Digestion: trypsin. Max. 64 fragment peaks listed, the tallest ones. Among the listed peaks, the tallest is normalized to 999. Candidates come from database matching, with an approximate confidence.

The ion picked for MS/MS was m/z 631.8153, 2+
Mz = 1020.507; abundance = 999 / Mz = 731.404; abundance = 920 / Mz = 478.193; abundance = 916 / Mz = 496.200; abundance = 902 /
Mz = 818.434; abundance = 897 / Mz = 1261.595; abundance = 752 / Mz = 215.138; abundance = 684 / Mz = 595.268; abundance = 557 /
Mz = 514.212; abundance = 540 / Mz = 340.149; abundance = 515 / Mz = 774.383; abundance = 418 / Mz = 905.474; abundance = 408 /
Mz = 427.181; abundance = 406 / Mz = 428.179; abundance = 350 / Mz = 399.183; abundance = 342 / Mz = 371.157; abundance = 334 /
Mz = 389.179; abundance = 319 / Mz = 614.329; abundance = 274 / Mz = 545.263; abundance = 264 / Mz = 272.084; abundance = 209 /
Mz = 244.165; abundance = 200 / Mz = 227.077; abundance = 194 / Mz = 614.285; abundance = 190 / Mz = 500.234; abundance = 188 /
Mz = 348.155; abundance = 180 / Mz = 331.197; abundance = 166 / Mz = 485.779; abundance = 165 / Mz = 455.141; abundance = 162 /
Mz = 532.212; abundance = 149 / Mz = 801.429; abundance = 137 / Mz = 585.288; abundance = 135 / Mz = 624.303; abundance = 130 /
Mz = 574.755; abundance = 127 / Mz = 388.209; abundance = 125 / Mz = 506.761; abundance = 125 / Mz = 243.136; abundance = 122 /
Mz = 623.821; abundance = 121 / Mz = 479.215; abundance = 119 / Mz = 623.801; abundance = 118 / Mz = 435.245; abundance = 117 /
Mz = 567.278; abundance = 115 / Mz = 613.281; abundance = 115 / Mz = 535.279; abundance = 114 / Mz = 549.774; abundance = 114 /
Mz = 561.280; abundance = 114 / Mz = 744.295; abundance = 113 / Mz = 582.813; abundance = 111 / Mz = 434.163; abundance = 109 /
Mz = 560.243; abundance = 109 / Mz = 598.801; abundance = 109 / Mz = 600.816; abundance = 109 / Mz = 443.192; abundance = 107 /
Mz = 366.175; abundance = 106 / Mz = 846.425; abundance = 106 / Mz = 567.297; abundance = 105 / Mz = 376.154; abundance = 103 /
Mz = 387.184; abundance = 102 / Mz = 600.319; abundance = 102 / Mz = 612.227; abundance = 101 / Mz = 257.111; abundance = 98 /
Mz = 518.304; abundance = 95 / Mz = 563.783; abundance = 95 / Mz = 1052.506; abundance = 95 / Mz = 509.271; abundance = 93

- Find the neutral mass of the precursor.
  The expression (m/z − 1.00728) × 2 evaluates to 1261.616 Da.

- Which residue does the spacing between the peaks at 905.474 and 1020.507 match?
  Gap: 115.033 | Match: aspartate (D) | Residue mass: 115.027

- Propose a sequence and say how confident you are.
  EIDSSVPFGSPK
How sure: near certain, 99%

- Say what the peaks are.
  a2	215.138
b2	243.136
y2	244.165
y3	331.197
b3-H2O	340.149
internal PFGS	389.179
b4-H2O	427.181
b5-H2O	514.212
y5	535.279
y11++	567.297
b6-H2O	613.281
y6-H2O	614.329
y7	731.404
y8-NH3	801.429
y8	818.434
y9	905.474
y10	1020.507

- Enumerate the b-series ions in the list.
  b2.

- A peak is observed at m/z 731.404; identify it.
  m/z 731.404 is identified as y7, representing the last 7 residues (VPFGSPK), charge 1+.

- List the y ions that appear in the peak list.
  y2, y3, y5, y7, y8, y9, y10 and y11.